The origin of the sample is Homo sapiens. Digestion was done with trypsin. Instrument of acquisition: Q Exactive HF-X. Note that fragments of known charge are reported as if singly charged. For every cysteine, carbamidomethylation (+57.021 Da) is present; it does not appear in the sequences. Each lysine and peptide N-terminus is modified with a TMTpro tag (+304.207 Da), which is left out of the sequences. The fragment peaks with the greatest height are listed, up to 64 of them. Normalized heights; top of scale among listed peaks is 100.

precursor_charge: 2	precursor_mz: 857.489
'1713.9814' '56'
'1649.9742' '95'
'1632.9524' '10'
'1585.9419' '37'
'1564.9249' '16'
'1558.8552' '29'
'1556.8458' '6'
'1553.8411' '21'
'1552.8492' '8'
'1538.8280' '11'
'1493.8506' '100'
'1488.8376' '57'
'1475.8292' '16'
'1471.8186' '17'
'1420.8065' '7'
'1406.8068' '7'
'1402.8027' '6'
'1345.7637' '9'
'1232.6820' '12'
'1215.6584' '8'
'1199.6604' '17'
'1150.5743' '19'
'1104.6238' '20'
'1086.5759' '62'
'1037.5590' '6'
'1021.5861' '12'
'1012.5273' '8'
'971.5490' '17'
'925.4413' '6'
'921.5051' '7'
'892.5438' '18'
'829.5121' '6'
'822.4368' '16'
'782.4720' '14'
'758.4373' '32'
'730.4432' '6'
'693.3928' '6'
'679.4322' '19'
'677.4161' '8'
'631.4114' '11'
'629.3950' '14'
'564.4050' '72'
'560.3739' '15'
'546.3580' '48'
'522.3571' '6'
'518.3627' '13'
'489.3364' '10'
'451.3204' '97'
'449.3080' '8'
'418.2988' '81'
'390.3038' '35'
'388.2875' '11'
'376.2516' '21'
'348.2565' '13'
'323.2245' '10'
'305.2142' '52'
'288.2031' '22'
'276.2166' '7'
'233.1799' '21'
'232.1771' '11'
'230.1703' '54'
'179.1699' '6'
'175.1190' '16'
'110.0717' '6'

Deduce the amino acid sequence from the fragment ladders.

Precursor at m/z 857.489 and 2+, hence neutral mass 1712.963 Da.

Reading the y ions from the C-terminus, with water plus a proton (19.018) as the start:
y1 451.3204: +432.3026 = K(+304.21)
y2 564.4050: +113.0846 = L/I
y3 679.4322: +115.0272 = D
y5 892.5438: +213.1116 = perhaps G + R, or N + V (order unknown)
y6 1021.5861: +129.0423 = E
Remainder from the last y ion to MH+: 692.38 = a gap, left open

b fragments, read from the N-terminus, starting with one proton (1.007):
b1 418.2988: +417.2915 = L/I with the terminal +304.21
b2 546.3580: +128.0592 = Q
b3 693.3928: +147.0348 = M(+15.99)
b4 822.4368: +129.0440 = E
b5 921.5051: +99.0683 = V
b7 1150.5743: +229.0692 = perhaps D + N (order unknown)
From: last b ion; to: whole peptide (MH+ - H2O); difference: 545.39 = perhaps K(+304.21) + L/I (order unknown)

Joining the ladders at b 921.5051 and y 679.4322: 114.04 = N

Peptide: LQM(ox)EVNDIK | calculated mass: 1712.963 Da. These steps cannot tell L from I.

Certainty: 99%
Interpreted peaks: 451.3204 -> y1 | 564.4050 -> y2 | 679.4322 -> y3 | 892.5438 -> y5 | 1021.5861 -> y6 | 418.2988 -> b1 | 546.3580 -> b2 | 693.3928 -> b3 | 822.4368 -> b4 | 921.5051 -> b5 | 1150.5743 -> b7 | 1104.6238 -> y7-CH4SO | 1232.6820 -> y8-CH4SO | 629.3950 -> b3-CH4SO | 758.4373 -> b4-CH4SO | 971.5490 -> b6-CH4SO | 1086.5759 -> b7-CH4SO | 1199.6604 -> b8-CH4SO | 390.3038 -> a1 | 518.3627 -> a2 | 1713.9814 -> precursor | 305.2142 -> tag ion